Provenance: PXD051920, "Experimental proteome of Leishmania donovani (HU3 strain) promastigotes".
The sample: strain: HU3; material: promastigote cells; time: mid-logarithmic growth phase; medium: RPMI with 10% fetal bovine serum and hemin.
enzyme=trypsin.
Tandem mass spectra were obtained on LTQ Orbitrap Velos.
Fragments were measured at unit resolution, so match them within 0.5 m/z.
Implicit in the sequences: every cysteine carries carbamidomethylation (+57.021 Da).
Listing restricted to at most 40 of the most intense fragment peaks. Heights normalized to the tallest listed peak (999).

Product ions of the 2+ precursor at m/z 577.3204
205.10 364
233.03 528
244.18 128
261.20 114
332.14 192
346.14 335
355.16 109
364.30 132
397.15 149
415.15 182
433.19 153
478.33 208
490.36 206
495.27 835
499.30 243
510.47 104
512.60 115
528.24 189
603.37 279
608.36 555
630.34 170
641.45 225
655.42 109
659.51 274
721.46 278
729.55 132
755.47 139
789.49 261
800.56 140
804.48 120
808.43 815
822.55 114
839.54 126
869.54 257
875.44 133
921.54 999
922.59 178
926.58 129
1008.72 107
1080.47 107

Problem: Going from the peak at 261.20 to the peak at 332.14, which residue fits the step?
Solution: The gap comes to 70.94. The residue that fits is alanine (A), residue mass 71.04.

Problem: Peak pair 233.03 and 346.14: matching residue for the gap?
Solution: For a gap of 113.11, the match is leucine or isoleucine (L/I), with residue mass 113.08.

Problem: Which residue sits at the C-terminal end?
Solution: Lysine (K).

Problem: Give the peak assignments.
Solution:
- y2 +NK, 261.20
- y3 +A, 332.14
- y4 +Y, 495.27
- y5 +L, 608.36
- y6 +L, 721.46
- y7 +S, 808.43
- y8 +I, 921.54
- b2 +TM, 233.03
- b3 +I, 346.14
- b4 +S, 433.19
- b6 +LL, 659.51
- b7 +Y, 822.55
- y2-NH3, 244.18
- b4-H2O, 415.15
- b5-H2O, 528.24
- b6-H2O, 641.45
- b7-H2O, 804.48
- b8-H2O, 875.44
- a2, 205.10
- y8 iso1, 922.59

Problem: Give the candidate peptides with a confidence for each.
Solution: TMISLLYANK - 0.99

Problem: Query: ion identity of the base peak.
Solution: You are looking at y8 at m/z 921.54, which corresponds to the last 8 residues (ISLLYANK), charge 1+.

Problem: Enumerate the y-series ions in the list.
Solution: y2, y3, y4, y5, y6, y7 and y8.

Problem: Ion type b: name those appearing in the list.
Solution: b2, b3, b4, b6 and b7.

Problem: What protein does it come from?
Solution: cytochrome-b5 reductase (CGC20_16445, A0A3Q8IBE7), residues 173 to 182.